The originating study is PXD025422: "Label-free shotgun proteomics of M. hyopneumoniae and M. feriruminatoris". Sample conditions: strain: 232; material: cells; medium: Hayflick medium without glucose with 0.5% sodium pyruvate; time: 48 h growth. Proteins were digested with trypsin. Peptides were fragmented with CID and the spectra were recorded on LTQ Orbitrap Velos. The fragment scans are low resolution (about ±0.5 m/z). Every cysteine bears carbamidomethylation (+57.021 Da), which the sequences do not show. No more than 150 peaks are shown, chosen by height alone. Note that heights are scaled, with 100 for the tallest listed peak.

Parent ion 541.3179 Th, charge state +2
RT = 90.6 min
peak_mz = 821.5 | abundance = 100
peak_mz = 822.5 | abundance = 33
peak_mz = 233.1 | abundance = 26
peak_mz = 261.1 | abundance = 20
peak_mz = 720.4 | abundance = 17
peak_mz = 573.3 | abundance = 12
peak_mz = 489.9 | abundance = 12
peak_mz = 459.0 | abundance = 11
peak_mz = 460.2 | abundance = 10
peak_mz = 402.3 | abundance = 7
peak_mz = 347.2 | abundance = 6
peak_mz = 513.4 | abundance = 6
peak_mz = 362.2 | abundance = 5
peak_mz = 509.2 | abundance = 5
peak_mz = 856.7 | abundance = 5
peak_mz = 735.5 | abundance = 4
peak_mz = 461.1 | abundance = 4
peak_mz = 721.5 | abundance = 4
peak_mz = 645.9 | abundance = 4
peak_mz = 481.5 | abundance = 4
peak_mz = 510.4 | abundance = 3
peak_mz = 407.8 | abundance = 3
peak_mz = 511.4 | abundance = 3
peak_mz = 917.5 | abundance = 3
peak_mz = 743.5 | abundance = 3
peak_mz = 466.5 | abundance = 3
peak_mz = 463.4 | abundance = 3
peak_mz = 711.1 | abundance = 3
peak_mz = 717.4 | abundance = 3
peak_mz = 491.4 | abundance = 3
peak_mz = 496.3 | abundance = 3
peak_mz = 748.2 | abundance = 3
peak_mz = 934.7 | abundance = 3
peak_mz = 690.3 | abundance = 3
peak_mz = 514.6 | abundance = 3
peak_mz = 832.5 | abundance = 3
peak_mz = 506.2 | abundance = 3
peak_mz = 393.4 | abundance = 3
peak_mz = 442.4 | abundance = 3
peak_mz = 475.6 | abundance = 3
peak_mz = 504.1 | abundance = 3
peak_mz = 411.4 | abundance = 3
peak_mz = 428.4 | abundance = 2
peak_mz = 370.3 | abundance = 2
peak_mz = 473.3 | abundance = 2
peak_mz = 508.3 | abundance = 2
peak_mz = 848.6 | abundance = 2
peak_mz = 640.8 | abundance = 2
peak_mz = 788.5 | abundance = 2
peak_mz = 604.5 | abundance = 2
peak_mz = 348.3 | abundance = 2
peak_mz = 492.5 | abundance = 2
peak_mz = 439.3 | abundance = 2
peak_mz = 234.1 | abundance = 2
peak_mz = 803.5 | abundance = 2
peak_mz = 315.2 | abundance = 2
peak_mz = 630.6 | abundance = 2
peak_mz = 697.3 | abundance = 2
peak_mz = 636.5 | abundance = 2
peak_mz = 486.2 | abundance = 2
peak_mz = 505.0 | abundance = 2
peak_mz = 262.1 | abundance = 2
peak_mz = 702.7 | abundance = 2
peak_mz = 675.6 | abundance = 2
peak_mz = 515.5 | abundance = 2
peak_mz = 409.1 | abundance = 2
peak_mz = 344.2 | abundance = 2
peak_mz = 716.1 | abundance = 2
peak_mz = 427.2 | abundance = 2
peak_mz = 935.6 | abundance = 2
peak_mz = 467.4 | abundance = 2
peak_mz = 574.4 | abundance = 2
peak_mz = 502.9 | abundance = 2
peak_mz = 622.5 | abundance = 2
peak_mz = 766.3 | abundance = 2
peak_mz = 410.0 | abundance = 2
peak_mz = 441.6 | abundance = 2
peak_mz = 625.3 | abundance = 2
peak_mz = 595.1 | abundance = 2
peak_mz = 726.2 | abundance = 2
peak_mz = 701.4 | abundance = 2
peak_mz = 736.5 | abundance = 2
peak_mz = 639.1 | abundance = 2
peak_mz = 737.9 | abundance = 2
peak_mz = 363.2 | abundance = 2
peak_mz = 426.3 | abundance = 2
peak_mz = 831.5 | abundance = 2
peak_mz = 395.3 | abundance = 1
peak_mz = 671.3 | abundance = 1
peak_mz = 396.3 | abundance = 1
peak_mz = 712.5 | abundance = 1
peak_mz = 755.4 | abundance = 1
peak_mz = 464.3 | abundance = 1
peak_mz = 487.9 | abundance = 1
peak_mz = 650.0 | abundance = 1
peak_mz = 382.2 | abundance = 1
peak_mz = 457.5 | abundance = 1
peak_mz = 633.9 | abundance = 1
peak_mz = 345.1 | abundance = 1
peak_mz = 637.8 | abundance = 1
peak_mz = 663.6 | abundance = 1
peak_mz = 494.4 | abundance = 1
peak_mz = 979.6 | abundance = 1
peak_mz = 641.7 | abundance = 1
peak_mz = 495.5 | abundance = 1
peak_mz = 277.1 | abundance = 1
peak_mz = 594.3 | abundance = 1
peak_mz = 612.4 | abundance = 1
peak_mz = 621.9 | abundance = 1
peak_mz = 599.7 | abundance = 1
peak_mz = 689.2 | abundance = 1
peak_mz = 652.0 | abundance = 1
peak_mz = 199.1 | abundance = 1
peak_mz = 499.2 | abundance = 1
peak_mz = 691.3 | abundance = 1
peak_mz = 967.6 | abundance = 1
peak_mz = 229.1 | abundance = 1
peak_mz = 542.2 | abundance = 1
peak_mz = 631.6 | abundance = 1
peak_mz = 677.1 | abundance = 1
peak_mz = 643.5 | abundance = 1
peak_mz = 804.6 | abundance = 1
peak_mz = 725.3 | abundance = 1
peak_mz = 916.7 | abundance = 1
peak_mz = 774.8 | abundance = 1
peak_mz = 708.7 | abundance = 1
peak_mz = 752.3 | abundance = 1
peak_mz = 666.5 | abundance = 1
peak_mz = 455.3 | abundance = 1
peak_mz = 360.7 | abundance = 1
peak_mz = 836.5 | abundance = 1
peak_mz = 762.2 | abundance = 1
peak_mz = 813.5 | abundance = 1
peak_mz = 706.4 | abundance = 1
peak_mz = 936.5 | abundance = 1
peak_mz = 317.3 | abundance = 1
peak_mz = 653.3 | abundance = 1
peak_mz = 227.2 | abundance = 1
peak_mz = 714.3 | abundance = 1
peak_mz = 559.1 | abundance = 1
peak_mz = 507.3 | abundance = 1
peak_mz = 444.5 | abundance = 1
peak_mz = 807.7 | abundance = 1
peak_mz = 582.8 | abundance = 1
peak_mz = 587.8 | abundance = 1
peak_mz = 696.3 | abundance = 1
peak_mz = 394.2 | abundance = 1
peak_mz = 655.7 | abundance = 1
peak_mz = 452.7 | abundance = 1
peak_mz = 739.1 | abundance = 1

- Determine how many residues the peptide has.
  The peptide is 9 residues long.

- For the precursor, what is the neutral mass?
  1080.621 Da, which is the difference m/z − 1.00728 multiplied by 2.

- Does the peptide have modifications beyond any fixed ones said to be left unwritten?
  Negative.

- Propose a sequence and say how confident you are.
  FITFLLAEK (99%)

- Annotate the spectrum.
  * 347.2 = y3
* 460.2 = y4
* 573.3 = y5
* 720.4 = y6
* 821.5 = y7
* 261.1 = b2
* 362.2 = b3
* 509.2 = b4
* 735.5 = b6
* 803.5 = y7-H2O
* 459.0 = y8-H2O^2+
* 717.4 = b6-H2O
* 788.5 = b7-H2O
* 233.1 = a2
* 363.2 = b3 M+1
* 461.1 = y4 M+1
* 574.4 = y5 M+1
* 721.5 = y6 M+1
* 736.5 = b6 M+1
* 804.6 = y7-H2O M+1
* 822.5 = y7 M+1

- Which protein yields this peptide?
  Uncharacterized protein (mhp496, Q600F9, Mesomycoplasma hyopneumoniae), residues 61 to 69.

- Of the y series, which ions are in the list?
  y3, y4, y5, y6 and y7.

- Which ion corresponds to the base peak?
  The m/z 821.5 peak is y7, meaning the last 7 residues (TFLLAEK), charge 1+.